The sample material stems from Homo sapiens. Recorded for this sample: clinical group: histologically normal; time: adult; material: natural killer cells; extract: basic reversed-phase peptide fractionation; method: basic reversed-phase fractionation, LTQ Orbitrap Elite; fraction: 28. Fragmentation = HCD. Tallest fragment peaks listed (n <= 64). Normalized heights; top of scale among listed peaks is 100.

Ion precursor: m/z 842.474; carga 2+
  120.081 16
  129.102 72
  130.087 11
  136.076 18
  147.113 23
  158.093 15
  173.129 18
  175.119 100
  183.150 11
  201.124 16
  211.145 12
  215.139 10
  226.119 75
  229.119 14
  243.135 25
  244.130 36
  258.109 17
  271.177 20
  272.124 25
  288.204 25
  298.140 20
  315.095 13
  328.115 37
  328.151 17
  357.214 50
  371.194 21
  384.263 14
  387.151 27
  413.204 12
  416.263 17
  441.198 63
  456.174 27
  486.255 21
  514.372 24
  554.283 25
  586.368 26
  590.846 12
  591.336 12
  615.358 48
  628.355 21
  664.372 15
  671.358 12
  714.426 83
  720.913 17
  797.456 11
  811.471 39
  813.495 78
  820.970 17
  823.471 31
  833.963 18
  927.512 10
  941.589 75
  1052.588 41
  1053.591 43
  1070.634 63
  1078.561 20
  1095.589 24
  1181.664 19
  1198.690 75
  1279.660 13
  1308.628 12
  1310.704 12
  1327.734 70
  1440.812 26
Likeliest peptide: [Carbamyl]-SILEQEKVVAQQIR [0.99]
Mods: carbamylation on the N-terminus; Cleavages seen: 11 of 13; Protein match: Alpha-L-iduronidase (IDUA, P35475); Location: 271-284
Peak assignments:
m/z 175.119: y1
m/z 714.426: y6
m/z 813.495: y7
m/z 941.589: y8
m/z 1198.690: y10
m/z 226.119: b2-H2O
m/z 1327.734: y11
m/z 1070.634: y9
m/z 357.214: b3
m/z 615.358: y5
m/z 244.130: b2
m/z 387.151: int EQE
m/z 1440.812: y12
m/z 243.135: int LE
m/z 288.204: y2
m/z 486.255: b4
m/z 371.194: int LEQ
m/z 271.177: y2-NH3
m/z 1181.664: y10-NH3
m/z 833.963: prec-NH3++
m/z 258.109: int EQ
m/z 720.913: y12++
m/z 416.263: y3
m/z 158.093: y1-NH3
m/z 664.372: y11++
m/z 1310.704: y11-NH3
m/z 590.846: y10-H2O++
m/z 591.336: y10-NH3++
m/z 215.139: int LE-CO